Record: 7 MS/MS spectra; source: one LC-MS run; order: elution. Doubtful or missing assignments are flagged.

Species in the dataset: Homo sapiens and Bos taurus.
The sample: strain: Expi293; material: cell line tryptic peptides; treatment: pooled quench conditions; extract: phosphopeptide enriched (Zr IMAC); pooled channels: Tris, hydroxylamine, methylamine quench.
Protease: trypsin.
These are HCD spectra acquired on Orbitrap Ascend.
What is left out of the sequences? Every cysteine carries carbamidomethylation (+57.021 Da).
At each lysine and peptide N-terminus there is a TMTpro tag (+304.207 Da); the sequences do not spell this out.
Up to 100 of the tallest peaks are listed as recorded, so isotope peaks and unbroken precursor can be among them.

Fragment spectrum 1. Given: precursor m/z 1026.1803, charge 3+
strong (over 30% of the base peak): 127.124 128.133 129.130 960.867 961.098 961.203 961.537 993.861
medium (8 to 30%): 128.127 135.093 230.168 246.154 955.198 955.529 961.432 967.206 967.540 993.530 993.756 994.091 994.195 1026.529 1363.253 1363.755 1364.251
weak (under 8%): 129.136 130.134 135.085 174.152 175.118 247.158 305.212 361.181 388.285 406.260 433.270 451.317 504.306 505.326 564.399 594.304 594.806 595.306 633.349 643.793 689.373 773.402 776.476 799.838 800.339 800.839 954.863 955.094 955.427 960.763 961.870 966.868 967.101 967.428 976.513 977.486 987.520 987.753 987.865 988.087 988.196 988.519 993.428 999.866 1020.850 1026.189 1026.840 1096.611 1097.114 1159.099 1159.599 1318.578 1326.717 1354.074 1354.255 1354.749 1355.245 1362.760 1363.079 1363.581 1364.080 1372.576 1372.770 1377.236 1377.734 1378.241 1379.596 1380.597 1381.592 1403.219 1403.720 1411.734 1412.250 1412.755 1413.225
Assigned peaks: 451.32 y1 +K | 564.40 y2 +L | 776.48 y4 +PD | 406.26 b1 +T | 505.33 b2 +V | 1096.61 y15-H3PO4^2 | 689.37 b4-H3PO4 | 993.53 prec-H3PO4^3 | 305.21 cleaved tag | 127.12 tag reporter | 128.13 tag reporter | 128.13 tag reporter | 129.13 tag reporter | 129.14 tag reporter | 130.13 tag reporter | 993.86 prec-H3PO4^3 isotope | 994.20 prec-H3PO4^3 2nd isotope | 1097.11 y15-H3PO4^2 isotope
Match: TVS(ph)DNS(ph)LSNSRGEGKPDLK 75%; else TVS(ph)DNSLS(ph)NSRGEGKPDLK 10%
The peaks do not settle the modification site.

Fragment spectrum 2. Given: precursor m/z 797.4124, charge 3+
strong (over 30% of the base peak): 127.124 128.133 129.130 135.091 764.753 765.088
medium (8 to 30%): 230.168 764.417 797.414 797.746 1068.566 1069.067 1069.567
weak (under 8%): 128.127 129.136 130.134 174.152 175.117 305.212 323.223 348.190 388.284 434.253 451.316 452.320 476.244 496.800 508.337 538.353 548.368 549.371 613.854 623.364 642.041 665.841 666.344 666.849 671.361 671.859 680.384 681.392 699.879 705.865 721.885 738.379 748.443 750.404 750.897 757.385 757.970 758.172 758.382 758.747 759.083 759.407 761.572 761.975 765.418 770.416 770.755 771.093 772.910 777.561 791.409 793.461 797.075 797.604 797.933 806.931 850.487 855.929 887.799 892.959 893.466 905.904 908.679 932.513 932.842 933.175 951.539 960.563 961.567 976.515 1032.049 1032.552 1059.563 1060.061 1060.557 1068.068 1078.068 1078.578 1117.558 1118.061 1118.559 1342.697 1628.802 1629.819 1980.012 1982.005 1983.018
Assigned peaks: 451.32 y1 +K | 508.34 y2 +G | 623.36 y3 +D | 680.38 y4 +G | 793.46 y5 +L | 850.49 y6 +G | 951.54 y7 +T | 434.25 b1 +E | 855.93 b10^2 | 496.80 b4-H3PO4^2 | 613.85 b6-H3PO4^2 | 671.36 b7-H3PO4^2 | 721.89 b8-H3PO4^2 | 750.40 b9-H3PO4^2 | 806.93 b10-H3PO4^2 | 892.96 b12-H3PO4^2 | 764.75 prec-H3PO4^3 | 791.41 prec-H2O^3 | 797.41 prec^3 | 305.21 cleaved tag | 127.12 tag reporter | 128.13 tag reporter | 128.13 tag reporter | 129.13 tag reporter | 129.14 tag reporter | 130.13 tag reporter | 452.32 y1 isotope | 671.86 b7-H3PO4^2 isotope | 681.39 y4 isotope | 765.09 prec-H3PO4^3 isotope | 765.42 prec-H3PO4^3 2nd isotope | 797.75 prec^3 isotope | 893.47 b12-H3PO4^2 isotope
Match: EKGS(ph)FSDTGLGDGK 98%
Monoisotopic mass: 2389.2348 Da; Cleavages seen: 8 of 13

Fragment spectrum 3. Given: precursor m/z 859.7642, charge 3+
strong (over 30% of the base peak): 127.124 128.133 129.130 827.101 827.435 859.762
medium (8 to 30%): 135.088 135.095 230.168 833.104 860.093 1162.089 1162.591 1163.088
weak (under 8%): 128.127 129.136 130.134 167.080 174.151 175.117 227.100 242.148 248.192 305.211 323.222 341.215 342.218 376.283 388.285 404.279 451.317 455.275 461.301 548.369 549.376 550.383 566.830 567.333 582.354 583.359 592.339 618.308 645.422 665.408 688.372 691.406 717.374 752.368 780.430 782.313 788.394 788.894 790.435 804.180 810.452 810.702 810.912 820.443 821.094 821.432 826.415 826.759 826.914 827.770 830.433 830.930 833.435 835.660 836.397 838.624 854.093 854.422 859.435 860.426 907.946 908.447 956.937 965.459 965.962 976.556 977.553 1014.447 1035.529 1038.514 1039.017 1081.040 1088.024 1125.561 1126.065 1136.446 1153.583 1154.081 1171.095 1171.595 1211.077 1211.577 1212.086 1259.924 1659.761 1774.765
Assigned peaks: 451.32 y1 +K | 550.38 y2 +V | 665.41 y3 +D | 780.43 y4 +D | 976.56 y6 +PV | 566.83 y7^2 +R | 688.37 y9^2 +QD | 404.28 b1 +V | 461.30 b2 +G | 592.34 b3 +M | 691.41 b4 +V | 820.44 b5 +E | 1035.53 b7 +TN | 956.94 b14^2 | 1014.45 b15^2 +D | 830.43 y12-H3PO4^2 | 1038.51 y16-H3PO4^2 | 752.37 b11-H3PO4^2 | 907.95 b14-H3PO4^2 | 965.46 b15-H3PO4^2 | 376.28 a1 | 827.10 prec-H3PO4^3 | 859.76 prec^3 | 305.21 cleaved tag | 127.12 tag reporter | 128.13 tag reporter | 128.13 tag reporter | 129.13 tag reporter | 129.14 tag reporter | 130.13 tag reporter | 567.33 y7^2 isotope | 827.44 prec-H3PO4^3 isotope | 827.77 prec-H3PO4^3 2nd isotope | 830.93 y12-H3PO4^2 isotope | 860.09 prec^3 isotope | 860.43 prec^3 2nd isotope | 908.45 b14-H3PO4^2 isotope | 965.96 b15-H3PO4^2 isotope | 977.55 y6 isotope | 1039.02 y16-H3PO4^2 isotope
Match: VGMVETNS(ph)QDRPVDDVK 90%; else VGMVET(ph)NSQDRPVDDVK 10%
The peaks do not settle the modification site.
Monoisotopic mass: 2576.2803 Da; Cleavages seen: 13 of 16

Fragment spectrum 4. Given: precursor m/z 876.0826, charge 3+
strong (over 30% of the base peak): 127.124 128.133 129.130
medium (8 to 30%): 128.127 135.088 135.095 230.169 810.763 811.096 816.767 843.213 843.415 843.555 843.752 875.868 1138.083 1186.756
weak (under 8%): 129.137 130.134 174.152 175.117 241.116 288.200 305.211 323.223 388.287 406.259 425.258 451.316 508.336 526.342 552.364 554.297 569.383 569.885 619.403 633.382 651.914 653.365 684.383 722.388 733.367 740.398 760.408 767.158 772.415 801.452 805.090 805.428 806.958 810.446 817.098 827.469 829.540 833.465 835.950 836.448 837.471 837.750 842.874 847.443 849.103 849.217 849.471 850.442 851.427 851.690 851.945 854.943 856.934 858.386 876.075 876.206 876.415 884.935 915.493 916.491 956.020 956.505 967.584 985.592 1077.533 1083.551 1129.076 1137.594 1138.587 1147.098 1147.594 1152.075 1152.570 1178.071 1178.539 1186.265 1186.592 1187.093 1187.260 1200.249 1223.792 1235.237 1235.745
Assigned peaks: 175.12 y1 +R | 288.20 y2 +L | 425.26 y3 +H | 554.30 y4 +E | 653.37 y5 +V | 884.94 y11^2 | 406.26 b1 +T | 858.39 b5 | 722.39 y6-H3PO4 | 835.95 y11-H3PO4^2 | 760.41 b5-H3PO4 | 305.21 cleaved tag | 127.12 tag reporter | 128.13 tag reporter | 128.13 tag reporter | 129.13 tag reporter | 129.14 tag reporter | 130.13 tag reporter | 836.45 y11-H3PO4^2 isotope
Match: TVAS(ph)DLQKCDS(ph)VEHLR 90%
Monoisotopic mass: 2625.2520 Da; Cleavages seen: 7 of 15

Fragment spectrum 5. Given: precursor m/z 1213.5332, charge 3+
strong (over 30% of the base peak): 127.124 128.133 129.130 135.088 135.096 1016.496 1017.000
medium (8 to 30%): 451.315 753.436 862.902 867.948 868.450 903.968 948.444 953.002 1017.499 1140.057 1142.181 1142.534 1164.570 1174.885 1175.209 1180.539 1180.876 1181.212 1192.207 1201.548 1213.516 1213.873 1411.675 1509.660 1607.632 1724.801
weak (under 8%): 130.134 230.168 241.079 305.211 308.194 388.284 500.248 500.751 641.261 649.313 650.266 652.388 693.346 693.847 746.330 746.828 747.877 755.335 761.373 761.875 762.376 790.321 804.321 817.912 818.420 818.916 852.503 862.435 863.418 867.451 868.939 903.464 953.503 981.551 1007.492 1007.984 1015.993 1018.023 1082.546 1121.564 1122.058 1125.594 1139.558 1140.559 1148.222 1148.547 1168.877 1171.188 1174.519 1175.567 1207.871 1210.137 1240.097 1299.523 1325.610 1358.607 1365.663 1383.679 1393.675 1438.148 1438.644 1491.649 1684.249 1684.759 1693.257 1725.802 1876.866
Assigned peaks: 451.32 y1 +K | 652.39 y3 +NS | 753.44 y4 +T | 852.50 y5 +V | 981.55 y6 +E | 1125.59 y8 +GS | 1383.68 y10 +EE | 1724.80 y13 +PED | 862.90 y13^2 | 1016.50 y16^2 +PPL | 1121.56 y18^2 +PL | 1607.63 b10 | 804.32 b10^2 | 1365.66 y10-H2O | 1007.49 y16-H2O^2 | 948.44 b5-H3PO4 | 1299.52 b8-H3PO4 | 650.27 b8-H3PO4^2 | 1509.66 b10-H3PO4 | 755.34 b10-H3PO4^2 | 1180.88 prec-H3PO4^3 | 308.19 PLP internal | 649.31 PPLPED internal | 305.21 cleaved tag | 127.12 tag reporter | 128.13 tag reporter | 129.13 tag reporter | 130.13 tag reporter | 1007.98 y16-H2O^2 isotope | 1017.00 y16^2 isotope | 1017.50 y16^2 2nd isotope | 1122.06 y18^2 isotope | 1181.21 prec-H3PO4^3 isotope | 1725.80 y13 isotope
Match: ERECS(ph)PSS(ph)PLPPLPEDEEGSEVTNSK 85%; else ERECS(ph)PS(ph)SPLPPLPEDEEGSEVTNSK 10%
The peaks do not settle the modification site.
Monoisotopic mass: 3637.6393 Da; Cleavages seen: 10 of 25

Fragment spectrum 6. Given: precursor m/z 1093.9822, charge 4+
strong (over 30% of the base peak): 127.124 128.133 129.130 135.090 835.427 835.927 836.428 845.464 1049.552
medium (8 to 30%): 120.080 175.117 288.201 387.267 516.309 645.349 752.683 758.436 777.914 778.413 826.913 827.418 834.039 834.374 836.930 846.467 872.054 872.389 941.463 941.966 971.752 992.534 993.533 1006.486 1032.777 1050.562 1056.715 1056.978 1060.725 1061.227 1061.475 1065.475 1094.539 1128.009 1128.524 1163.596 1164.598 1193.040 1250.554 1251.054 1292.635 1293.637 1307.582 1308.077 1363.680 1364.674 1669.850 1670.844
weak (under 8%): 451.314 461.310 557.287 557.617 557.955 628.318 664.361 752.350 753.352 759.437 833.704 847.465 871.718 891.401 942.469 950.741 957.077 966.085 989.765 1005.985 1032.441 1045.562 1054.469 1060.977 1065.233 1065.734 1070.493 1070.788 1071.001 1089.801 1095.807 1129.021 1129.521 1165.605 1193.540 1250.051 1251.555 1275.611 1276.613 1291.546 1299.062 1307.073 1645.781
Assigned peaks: 175.12 y1 +R | 288.20 y2 +L | 387.27 y3 +V | 516.31 y4 +E | 645.35 y5 +E | 758.44 y6 +L | 845.46 y7 +S | 992.53 y8 +F | 1049.55 y9 +G | 1163.60 y10 +N | 1292.64 y11 +E | 1363.68 y12 +A | 461.31 b1 +R | 777.91 b10^2 | 1669.85 b11 +D | 835.43 b11^2 | 557.29 b11^3 | 941.46 b13^2 +PD | 1005.99 b14^2 +E | 1128.01 b16^2 +ED | 752.35 b16^3 | 1250.05 b18^2 +ED | 833.70 b18^3 | 1307.07 b19^2 +N | 871.72 b19^3 | 628.32 y5-NH3 | 1275.61 y11-NH3 | 826.91 b11-NH3^2 | 120.08 immonium F | 127.12 tag reporter | 128.13 tag reporter | 129.13 tag reporter | 557.62 b11^3 isotope | 557.96 b11^3 2nd isotope | 752.68 b16^3 isotope | 759.44 y6 isotope | 778.41 b10^2 isotope | 827.42 b11-NH3^2 isotope | 834.04 b18^3 isotope | 834.37 b18^3 2nd isotope | 835.93 b11^2 isotope | 836.43 b11^2 2nd isotope | 836.93 b11^2 3rd isotope | 846.47 y7 isotope | 847.47 y7 2nd isotope | 872.05 b19^3 isotope | 872.39 b19^3 2nd isotope | 941.97 b13^2 isotope | 942.47 b13^2 2nd isotope | 993.53 y8 isotope | 1006.49 b14^2 isotope | 1050.56 y9 isotope | 1164.60 y10 isotope | 1165.61 y10 2nd isotope | 1250.55 b18^2 isotope | 1251.05 b18^2 2nd isotope | 1251.56 b18^2 3rd isotope | 1276.61 y11-NH3 isotope | 1293.64 y11 isotope | 1307.58 b19^2 isotope | 1308.08 b19^2 2nd isotope | 1364.67 y12 isotope | 1670.84 b11 isotope
Match: RPWRPEEAVEDPDEEDEDNTS(ph)EAENGFSLEEVLR 70%; else RPWRPEEAVEDPDEEDEDNT(ph)SEAENGFSLEEVLR 25%
The peaks do not settle the modification site.

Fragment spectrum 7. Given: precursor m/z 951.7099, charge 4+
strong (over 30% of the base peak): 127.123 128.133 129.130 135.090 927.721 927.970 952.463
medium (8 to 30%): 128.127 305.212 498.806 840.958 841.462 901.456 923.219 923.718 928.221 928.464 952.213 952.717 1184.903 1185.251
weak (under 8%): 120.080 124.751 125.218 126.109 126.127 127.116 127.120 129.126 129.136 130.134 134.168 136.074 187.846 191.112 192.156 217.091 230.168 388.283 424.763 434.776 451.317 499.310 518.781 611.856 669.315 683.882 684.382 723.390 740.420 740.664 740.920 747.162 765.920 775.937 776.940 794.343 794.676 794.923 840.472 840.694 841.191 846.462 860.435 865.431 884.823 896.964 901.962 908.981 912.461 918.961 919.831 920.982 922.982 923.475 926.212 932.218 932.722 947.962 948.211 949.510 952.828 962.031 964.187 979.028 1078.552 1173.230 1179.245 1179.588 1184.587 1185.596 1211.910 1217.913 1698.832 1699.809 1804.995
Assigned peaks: 434.78 b2^2 +KM | 498.81 b4^2 +GA | 611.86 b6^2 +PE | 683.88 b8^2 +SG | 740.42 b9^2 +L | 775.94 b10^2 +A | 840.47 b11^2 +E | 120.08 immonium F | 136.07 immonium Y | 305.21 cleaved tag | 126.13 tag reporter | 127.12 tag reporter | 127.12 tag reporter | 128.13 tag reporter | 128.13 tag reporter | 129.13 tag reporter | 129.13 tag reporter | 129.14 tag reporter | 130.13 tag reporter | 499.31 b4^2 isotope | 684.38 b8^2 isotope
Match: KMGAPESGLAEY(ph)LFDKHTLGDSDNES 60%; else KMGAPESGLAEYLFDKHTLGDS(ph)DNES 25%; else KMGAPESGLAEYLFDKHT(ph)LGDSDNES 5%
The peaks do not settle the modification site.